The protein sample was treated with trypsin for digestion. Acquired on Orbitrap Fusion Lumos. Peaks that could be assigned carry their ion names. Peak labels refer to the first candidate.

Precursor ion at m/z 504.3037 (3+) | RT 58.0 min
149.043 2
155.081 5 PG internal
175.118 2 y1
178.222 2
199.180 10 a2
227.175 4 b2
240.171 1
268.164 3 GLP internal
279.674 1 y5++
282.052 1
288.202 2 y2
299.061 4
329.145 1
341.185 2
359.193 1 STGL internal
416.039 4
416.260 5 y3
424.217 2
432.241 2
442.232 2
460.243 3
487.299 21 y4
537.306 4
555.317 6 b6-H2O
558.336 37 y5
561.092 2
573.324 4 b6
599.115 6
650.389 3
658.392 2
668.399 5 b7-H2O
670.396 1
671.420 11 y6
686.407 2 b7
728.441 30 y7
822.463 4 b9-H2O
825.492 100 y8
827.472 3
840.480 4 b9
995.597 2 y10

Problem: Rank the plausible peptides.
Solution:
* LLTSTGLPGLAAQIR: 99%

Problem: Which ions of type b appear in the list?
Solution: b2, b6, b7 and b9.